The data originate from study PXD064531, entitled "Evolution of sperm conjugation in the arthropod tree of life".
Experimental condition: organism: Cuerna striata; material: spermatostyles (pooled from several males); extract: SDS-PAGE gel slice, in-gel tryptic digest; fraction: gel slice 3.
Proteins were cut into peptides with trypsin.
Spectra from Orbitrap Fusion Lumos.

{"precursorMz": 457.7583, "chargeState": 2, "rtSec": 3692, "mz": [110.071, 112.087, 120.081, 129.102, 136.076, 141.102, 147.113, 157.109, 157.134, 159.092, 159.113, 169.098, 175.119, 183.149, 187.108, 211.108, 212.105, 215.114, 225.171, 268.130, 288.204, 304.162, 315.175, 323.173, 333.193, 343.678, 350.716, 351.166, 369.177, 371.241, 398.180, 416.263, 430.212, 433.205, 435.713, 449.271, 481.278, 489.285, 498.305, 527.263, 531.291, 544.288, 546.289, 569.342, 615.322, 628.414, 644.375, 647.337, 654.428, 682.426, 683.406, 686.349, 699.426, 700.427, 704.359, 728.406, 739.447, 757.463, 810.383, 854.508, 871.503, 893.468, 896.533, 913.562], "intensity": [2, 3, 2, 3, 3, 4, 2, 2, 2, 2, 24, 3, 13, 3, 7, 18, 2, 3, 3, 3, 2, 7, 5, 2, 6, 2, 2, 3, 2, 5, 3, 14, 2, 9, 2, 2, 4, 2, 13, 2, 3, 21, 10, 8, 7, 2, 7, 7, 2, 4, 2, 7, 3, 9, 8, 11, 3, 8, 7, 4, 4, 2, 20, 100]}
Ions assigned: y1 at 147.11; y2 at 333.19; y4 at 544.29; y5 at 615.32; y6 at 728.41; b2 at 187.11; y1-H2O at 129.10; y3-NH3 at 430.21; y4-NH3 at 527.26; b2-H2O at 169.10; a2 at 159.11; imm. W at 159.09
Leading candidate: SVLAPNWK (99%)
Molecular formula: C43H67N11O11; Calculated mass: 913.5022 Da; Error: -0.1 ppm; Explained intensity: 20%; Bonds covered: 5 of 7; From protein: Small ribosomal subunit protein uS15 (g.372, A0A1B6F7E0); Residues: 133-140; Measured neutral mass: 913.502 Da
Likely also present: RILDALGR, 2+, precursor 457.28. Ions: y1 at 175.12; y4 at 416.26; b4 at 498.31; y5 at 531.29; b5 at 569.34; y6 at 644.38; b6 at 682.43; b7 at 739.45